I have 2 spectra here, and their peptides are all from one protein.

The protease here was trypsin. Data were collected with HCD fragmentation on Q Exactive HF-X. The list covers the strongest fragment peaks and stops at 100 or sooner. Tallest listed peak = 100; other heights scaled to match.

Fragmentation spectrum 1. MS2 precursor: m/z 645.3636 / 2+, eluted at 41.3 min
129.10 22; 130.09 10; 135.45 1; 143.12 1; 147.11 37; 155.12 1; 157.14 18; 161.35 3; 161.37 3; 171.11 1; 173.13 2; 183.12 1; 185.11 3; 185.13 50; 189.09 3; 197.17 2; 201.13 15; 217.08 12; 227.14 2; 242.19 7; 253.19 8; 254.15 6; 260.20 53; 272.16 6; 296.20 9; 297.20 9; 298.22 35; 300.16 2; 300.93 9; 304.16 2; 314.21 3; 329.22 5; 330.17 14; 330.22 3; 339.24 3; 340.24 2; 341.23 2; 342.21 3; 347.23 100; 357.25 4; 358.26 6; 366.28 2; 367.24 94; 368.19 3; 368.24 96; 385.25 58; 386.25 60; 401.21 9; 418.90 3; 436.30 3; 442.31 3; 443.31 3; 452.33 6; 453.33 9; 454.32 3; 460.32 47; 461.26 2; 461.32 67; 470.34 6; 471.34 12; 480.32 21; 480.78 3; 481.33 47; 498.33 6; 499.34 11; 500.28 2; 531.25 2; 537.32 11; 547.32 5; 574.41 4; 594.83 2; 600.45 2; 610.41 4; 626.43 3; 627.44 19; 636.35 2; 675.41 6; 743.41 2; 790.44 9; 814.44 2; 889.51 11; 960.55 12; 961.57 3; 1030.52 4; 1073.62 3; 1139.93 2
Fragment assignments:
- y1, 147.11
- y2, 260.20
- y5, 547.32
- y6, 675.41
- y7, 790.44
- y8, 889.51
- y9, 960.55
- y9(2+), 480.78
- y10, 1073.62
- y10(2+), 537.32
- y11(2+), 594.83
- b2, 217.08
- b3, 330.17
- b4, 401.21
- b5, 500.28
- b7, 743.41
- b10, 1030.52
- y1-18, 129.10
- y1-17, 130.09
- y2-18, 242.19
- a2, 189.09
- p-18(2+), 636.35
Proposed peptide: TDLAVDKGTEIK, probability 99%

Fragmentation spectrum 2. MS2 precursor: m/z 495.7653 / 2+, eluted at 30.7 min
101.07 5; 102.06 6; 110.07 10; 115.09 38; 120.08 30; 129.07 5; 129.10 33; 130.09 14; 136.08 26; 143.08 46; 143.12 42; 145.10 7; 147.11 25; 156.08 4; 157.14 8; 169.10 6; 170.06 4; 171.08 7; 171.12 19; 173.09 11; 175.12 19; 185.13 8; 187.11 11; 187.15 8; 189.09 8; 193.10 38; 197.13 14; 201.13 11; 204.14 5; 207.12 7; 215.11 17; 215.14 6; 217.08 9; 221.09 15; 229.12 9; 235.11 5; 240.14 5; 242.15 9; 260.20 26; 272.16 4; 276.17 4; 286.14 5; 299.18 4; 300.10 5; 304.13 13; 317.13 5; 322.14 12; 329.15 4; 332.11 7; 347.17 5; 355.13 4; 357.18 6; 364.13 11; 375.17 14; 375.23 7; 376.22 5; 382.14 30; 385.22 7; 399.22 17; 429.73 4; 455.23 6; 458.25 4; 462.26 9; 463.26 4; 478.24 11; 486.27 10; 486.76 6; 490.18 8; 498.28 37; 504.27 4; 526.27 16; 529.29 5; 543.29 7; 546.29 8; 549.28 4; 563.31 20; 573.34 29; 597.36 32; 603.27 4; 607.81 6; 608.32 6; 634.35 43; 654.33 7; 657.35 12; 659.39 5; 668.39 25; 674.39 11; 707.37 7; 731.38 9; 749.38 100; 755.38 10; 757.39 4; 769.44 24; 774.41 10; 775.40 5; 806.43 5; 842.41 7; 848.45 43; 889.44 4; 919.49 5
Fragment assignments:
- y1, 147.11
- y2, 260.20
- y3, 375.23
- y4, 462.26
- y5, 563.31
- y6, 634.35
- y7, 749.38
- y8, 848.45
- y9, 919.49
- b2, 143.08
- b3, 242.15
- b4, 357.18
- y1-18, 129.10
- y1-17, 130.09
- a2, 115.09
- p-18(2+), 486.76
- int(AVD), 286.14
Proposed peptide: AAVDATSDIK, probability 99%

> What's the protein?
YtxH domain-containing protein (RAK27_06805, A0AAW9K207, Carnobacterium maltaromaticum).

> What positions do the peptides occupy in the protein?
TDLAVDKGTEIK (52-63), AAVDATSDIK (65-74).

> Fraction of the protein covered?
Residues covered: 22; residues in the protein: 177; coverage: 12%.